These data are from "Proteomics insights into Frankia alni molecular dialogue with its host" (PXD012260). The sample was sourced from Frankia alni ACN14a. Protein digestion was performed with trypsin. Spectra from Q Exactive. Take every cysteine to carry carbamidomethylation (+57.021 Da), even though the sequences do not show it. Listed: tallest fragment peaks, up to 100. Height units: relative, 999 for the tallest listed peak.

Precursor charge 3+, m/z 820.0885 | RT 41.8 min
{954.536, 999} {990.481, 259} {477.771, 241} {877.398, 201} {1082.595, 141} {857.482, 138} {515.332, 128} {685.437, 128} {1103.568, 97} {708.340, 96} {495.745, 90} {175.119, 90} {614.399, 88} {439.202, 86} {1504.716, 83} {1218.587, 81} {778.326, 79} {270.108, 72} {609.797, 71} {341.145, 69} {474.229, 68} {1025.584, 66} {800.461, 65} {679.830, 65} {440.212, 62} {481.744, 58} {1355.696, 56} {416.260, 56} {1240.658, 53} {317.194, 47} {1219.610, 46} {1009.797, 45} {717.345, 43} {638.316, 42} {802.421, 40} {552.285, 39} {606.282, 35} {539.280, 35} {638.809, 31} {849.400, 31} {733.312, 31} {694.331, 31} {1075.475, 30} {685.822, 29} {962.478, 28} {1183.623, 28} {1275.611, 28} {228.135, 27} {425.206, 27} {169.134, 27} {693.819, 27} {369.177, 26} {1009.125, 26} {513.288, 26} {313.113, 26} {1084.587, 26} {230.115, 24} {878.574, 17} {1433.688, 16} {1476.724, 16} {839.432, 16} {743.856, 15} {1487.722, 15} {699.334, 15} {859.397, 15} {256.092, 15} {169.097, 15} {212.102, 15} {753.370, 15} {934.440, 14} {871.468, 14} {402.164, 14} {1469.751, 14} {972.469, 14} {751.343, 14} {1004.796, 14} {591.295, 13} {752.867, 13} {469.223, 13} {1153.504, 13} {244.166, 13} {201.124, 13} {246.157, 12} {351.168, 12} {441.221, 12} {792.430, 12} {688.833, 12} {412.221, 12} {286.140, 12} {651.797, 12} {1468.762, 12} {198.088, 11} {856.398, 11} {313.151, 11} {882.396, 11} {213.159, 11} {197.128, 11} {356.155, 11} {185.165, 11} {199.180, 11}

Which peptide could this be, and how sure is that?
MSLHHGDVIIDGTGAPGDAVVVAAR [0.99]

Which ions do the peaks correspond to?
[(175.119, "y1"), (246.157, "y2"), (317.194, "y3"), (416.260, "y4"), (515.332, "y5"), (614.399, "y6"), (685.437, "y7"), (800.461, "y8"), (857.482, "y9"), (954.536, "y10"), (477.771, "y10++"), (1025.584, "y11"), (513.288, "y11++"), (1082.595, "y12"), (1240.658, "y14"), (1355.696, "y15"), (1468.762, "y16"), (469.223, "b4"), (606.282, "b5"), (778.326, "b7"), (877.398, "b8"), (439.202, "b8++"), (990.481, "b9"), (495.745, "b9++"), (1103.568, "b10"), (552.285, "b10++"), (1218.587, "b11"), (609.797, "b11++"), (1275.611, "b12"), (638.316, "b12++"), (688.833, "b13++"), (1433.688, "b14"), (717.345, "b14++"), (1504.716, "b15"), (752.867, "b15++"), (972.469, "b20++"), (859.397, "b8-H2O"), (679.830, "b13-H2O++"), (708.340, "b14-H2O++"), (743.856, "b15-H2O++"), (849.400, "a8"), (1476.724, "a15"), (169.097, "int. AP"), (185.165, "int. VI-CO"), (201.124, "int. SL"), (212.102, "int. TGA-H2O"), (213.159, "int. VI"), (230.115, "int. TGA"), (270.108, "int. PGD"), (286.140, "int. IDG"), (341.145, "int. APGD"), (440.212, "int. PGDAV"), (539.280, "int. PGDAVV"), (753.370, "b15++ 13C")]